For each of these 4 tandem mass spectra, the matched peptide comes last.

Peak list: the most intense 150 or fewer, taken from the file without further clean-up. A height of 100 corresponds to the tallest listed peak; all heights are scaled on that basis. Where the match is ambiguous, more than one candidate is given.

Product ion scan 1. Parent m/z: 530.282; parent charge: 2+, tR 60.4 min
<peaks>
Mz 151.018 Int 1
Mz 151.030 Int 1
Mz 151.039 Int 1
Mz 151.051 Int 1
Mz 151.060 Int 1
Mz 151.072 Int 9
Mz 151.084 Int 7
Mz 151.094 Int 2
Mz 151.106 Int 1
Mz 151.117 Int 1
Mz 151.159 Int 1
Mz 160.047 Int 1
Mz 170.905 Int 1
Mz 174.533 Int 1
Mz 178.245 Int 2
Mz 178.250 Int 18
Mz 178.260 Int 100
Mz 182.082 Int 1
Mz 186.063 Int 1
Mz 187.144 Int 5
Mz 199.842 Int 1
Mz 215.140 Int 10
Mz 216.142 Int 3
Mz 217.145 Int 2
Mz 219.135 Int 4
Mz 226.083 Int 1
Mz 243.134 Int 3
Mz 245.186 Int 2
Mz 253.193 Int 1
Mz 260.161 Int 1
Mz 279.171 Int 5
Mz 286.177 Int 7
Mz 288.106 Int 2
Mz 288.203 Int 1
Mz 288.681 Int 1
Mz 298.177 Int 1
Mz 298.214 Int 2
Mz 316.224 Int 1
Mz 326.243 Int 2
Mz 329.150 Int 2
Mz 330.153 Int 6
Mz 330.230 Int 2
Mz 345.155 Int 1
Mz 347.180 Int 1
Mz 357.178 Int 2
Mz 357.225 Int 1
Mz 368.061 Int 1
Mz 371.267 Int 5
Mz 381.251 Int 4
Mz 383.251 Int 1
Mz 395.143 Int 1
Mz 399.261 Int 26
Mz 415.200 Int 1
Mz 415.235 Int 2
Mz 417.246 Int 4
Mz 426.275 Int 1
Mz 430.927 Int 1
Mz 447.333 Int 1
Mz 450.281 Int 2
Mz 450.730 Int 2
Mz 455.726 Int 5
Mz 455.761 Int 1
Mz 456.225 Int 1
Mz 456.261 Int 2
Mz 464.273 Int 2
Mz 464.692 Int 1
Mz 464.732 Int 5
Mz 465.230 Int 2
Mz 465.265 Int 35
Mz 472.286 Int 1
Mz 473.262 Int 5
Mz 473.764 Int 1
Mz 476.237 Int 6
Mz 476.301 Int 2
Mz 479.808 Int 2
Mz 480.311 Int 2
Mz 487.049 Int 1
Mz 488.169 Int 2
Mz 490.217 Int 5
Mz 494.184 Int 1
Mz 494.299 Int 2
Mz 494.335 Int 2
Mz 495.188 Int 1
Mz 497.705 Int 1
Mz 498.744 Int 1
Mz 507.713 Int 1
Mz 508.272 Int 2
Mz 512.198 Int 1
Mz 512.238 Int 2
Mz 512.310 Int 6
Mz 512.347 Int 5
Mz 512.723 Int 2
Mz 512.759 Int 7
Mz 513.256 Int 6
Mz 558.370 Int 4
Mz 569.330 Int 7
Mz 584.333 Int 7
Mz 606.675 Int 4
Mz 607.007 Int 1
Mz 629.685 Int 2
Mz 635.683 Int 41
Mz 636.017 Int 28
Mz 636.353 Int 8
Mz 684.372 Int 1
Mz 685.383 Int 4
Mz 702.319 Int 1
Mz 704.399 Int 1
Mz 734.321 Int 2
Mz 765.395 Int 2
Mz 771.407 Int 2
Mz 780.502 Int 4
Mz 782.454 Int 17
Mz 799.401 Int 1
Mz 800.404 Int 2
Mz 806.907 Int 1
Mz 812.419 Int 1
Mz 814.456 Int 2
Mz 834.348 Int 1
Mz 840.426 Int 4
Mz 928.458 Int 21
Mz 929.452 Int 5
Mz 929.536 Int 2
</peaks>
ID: VLIEETDQL (confidence 0.90)
PTMs: none
Cleavages seen: 5 of 8
Source protein: Elongin-A (ELOA, Q14241)
Marked peaks: y2 = 260.161, y4 = 476.237, y6 = 734.321, b3 = 326.243, b5 = 584.333, b6 = 685.383, b7 = 800.404, b8 = 928.458, y2-NH3 = 243.134, y3-H2O = 357.178

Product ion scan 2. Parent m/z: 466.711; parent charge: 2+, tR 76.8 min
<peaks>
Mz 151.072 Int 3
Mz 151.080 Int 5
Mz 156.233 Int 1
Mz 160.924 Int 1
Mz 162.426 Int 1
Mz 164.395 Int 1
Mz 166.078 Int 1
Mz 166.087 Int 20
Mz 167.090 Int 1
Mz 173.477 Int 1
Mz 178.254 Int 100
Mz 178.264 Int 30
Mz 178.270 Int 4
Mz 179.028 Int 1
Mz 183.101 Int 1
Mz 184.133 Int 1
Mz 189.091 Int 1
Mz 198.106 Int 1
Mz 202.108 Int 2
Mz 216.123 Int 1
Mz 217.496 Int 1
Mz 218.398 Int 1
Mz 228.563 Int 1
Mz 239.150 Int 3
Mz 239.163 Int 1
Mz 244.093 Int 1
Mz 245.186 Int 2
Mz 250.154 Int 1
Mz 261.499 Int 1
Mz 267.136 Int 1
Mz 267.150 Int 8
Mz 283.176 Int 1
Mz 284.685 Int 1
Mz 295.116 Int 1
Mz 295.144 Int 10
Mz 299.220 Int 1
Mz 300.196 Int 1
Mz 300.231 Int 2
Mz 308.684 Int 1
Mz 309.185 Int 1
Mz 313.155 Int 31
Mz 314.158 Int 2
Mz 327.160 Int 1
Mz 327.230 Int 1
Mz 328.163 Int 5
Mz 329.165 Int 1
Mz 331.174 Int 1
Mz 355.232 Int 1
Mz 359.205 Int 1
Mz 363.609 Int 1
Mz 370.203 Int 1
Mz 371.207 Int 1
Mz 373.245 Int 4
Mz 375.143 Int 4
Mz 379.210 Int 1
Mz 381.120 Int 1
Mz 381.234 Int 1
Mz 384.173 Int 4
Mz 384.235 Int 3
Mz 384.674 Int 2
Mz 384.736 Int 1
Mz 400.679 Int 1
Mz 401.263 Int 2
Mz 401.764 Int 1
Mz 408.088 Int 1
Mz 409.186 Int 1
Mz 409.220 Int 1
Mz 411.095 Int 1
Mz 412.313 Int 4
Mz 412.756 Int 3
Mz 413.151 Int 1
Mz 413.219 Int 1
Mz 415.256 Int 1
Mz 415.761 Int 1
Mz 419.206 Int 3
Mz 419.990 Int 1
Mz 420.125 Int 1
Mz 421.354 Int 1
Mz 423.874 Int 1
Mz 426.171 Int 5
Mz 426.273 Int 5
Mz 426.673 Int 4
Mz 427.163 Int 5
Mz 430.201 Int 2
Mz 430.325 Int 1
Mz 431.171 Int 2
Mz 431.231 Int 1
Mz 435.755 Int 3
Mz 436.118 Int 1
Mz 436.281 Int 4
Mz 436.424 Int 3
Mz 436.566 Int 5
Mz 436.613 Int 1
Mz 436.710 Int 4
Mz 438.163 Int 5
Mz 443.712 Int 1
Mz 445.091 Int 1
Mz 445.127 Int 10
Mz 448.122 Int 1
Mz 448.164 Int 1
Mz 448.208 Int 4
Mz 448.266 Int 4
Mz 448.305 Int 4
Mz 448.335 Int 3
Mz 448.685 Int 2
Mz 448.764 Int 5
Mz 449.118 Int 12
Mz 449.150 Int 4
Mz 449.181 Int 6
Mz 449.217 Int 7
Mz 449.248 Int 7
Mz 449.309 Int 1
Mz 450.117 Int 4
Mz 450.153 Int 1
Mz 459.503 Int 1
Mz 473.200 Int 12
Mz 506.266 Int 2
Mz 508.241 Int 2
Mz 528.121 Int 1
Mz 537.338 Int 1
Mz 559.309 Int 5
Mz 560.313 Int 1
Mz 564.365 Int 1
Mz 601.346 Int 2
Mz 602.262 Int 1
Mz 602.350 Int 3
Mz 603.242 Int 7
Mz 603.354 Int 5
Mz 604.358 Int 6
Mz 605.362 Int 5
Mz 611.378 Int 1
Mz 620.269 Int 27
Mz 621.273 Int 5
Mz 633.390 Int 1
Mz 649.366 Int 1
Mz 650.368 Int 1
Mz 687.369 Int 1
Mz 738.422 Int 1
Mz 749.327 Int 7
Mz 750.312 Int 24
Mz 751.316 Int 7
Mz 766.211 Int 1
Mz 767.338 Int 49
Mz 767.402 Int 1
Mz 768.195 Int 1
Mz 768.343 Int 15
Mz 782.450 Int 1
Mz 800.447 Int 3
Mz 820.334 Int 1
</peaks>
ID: NETGAFFF (confidence 0.85)
PTMs: none
Cleavages seen: 4 of 7
Source protein: Transitional endoplasmic reticulum ATPase (VCP, P55072)
Marked peaks: y1 = 166.087, y2 = 313.155, b2 = 244.093, b5 = 473.200, b6 = 620.269, b7 = 767.338, y2-H2O = 295.144, b6-H2O = 602.262, b6-NH3 = 603.242, b7-H2O = 749.327, b7-NH3 = 750.312, y1 13C = 167.090, y2 13C = 314.158, b6 13C = 621.273, b7-NH3 13C = 751.316, b7 13C = 768.343

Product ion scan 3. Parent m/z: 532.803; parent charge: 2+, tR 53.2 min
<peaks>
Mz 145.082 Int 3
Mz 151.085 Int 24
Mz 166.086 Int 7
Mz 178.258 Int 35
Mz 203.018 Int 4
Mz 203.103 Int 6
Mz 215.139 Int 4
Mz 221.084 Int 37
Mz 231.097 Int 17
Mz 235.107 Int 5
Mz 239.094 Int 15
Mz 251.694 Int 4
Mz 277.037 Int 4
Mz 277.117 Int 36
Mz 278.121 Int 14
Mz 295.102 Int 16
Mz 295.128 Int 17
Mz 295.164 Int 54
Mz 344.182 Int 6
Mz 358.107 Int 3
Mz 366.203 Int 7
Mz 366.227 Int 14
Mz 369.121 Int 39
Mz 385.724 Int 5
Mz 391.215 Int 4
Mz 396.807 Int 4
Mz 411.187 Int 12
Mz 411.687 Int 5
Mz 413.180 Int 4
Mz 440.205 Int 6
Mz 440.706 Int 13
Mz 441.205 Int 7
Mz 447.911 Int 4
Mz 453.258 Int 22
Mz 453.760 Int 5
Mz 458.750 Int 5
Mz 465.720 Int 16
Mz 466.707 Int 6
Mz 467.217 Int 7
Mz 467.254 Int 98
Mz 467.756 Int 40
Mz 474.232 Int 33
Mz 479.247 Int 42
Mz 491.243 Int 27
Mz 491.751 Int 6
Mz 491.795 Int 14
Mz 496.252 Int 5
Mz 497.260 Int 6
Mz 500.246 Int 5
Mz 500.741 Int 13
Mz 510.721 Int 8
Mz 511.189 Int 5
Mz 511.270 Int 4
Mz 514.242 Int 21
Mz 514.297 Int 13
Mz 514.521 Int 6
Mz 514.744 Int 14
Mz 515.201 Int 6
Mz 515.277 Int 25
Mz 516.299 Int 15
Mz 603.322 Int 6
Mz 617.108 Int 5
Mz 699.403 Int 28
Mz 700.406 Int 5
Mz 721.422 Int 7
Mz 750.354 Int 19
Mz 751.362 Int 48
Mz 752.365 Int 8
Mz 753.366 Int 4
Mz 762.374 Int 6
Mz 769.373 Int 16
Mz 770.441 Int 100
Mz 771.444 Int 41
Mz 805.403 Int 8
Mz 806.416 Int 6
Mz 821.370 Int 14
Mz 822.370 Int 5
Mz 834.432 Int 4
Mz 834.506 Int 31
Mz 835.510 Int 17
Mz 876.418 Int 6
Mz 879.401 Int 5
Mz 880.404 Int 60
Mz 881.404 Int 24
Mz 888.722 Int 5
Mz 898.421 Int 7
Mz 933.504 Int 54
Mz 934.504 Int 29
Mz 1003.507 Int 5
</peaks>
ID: TELKQVAYI (confidence 0.99)
PTMs: none
Cleavages seen: 5 of 8
Marked peaks: y2 = 295.164, y3 = 366.203, y6 = 721.422, y7 = 834.506, b2 = 231.097, b3 = 344.182, b6 = 699.403, b7 = 770.441, b7²⁺ = 385.724, b8 = 933.504, b8²⁺ = 467.254, a2 = 203.103, b8²⁺ 13C = 467.756, b6 13C = 700.406, b7 13C = 771.444, y7 13C = 835.510, b8 13C = 934.504

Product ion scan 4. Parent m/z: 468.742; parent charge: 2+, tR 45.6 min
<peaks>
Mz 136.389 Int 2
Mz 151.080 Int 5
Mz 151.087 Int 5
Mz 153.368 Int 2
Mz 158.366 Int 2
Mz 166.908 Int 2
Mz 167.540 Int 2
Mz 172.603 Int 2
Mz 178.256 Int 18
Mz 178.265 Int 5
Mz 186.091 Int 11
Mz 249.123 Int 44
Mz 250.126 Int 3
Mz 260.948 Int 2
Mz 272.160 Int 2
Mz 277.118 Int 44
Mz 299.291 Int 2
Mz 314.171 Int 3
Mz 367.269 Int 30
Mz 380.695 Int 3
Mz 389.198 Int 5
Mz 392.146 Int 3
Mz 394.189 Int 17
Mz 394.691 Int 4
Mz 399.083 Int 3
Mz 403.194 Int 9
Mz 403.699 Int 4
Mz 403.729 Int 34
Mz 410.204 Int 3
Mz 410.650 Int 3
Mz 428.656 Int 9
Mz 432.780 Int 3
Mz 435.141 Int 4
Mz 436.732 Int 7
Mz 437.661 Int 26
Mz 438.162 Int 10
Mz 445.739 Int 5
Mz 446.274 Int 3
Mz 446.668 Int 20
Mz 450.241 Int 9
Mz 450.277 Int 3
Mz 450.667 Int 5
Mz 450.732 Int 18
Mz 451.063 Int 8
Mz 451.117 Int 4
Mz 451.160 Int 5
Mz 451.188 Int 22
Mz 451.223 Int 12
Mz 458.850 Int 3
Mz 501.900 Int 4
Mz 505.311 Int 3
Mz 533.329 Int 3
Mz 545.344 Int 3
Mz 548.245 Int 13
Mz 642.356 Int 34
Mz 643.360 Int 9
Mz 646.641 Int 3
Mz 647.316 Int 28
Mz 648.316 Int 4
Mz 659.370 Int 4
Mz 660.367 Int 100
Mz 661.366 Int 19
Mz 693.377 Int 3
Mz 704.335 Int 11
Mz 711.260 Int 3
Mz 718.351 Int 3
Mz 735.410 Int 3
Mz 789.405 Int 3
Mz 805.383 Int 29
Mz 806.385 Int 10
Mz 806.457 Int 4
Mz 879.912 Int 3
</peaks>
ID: FEDRVGTI (confidence 0.98)
PTMs: none
Cleavages seen: 7 of 7
Source protein: Tumor protein D54 (TPD52L2, O43399)
Marked peaks: y5 = 545.344, y6 = 660.367, y7 = 789.405, b2 = 277.118, b3 = 392.146, b4 = 548.245, b5 = 647.316, b6 = 704.335, b7 = 805.383, b7²⁺ = 403.194, y3-H2O = 272.160, y6-H2O = 642.356, b7-H2O²⁺ = 394.189, a2 = 249.123, a2 13C = 250.126, b7-H2O²⁺ 13C = 394.691, b7²⁺ 13C = 403.699, y6-H2O 13C = 643.360, b5 13C = 648.316, y6 13C = 661.366, b7 13C = 806.385

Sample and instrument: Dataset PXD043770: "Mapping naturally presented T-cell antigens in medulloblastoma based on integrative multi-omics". In terms of species, the sample is from Homo sapiens. Tissue lysed in CHAPS buffer; HLA-I (W6/32) and HLA-II (Tü39/L243) immunoaffinity purification, TFA elution, ultrafiltration; some ZipTip C18 desalted, others direct injection; label-free DDA on Orbitrap Fusion Lumos. Protease treatment was omitted before the peptides were measured. MS instrument: Orbitrap Fusion Lumos | fragmentation: CID.